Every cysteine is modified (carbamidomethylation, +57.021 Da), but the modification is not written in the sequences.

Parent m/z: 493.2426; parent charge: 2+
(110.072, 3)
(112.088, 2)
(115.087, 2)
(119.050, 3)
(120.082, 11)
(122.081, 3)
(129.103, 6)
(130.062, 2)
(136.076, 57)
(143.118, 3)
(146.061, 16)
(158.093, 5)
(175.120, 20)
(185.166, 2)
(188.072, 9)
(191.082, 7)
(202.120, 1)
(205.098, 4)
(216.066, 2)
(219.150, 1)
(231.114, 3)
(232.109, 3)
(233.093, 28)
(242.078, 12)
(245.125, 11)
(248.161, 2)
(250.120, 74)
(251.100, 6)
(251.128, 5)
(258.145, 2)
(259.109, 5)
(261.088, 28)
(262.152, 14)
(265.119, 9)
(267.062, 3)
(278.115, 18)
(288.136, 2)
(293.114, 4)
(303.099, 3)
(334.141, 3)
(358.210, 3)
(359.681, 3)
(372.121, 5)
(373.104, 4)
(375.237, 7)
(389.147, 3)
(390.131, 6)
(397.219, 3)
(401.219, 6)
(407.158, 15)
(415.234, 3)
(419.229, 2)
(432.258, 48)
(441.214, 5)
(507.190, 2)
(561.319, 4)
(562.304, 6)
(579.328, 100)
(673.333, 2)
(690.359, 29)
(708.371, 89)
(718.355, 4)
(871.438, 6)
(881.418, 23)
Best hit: NYEFGISR
Confidence in the match: secure
Calculated monoisotopic mass: 984.4665 Da | Mass error: +4.2 ppm | Share of listed intensity explained: 75% | From protein: Intraflagellar transport protein 70A (IFT70A, Q86WT1) | Protein positions: 559-566 | Organism: Homo sapiens | Precursor neutral mass: 984.471 Da | Order taken from the database: none
Marked peaks:
imm R-NH3: 112.088
imm F: 120.082
imm Y: 136.076
y(1)-NH3: 158.093
y(1): 175.120
internal FG: 205.098
y(2)-NH3: 245.125
a(2): 250.120
internal GIS: 258.145
b(2)-NH3: 261.088
y(2): 262.152
internal YE-CO: 265.119
b(2): 278.115
internal YE: 293.114
internal EFG: 334.141
y(3)-NH3: 358.210
y(3): 375.237
b(3)-H2O: 389.147
b(3)-NH3: 390.131
b(3): 407.158
y(4)-NH3: 415.234
y(4): 432.258
y(5)-H2O: 561.319
y(5)-NH3: 562.304
y(5): 579.328
y(6)-H2O: 690.359
y(6): 708.371
y(7): 871.438

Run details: Sample origin: Homo sapiens. Note that fragmentation was by HCD.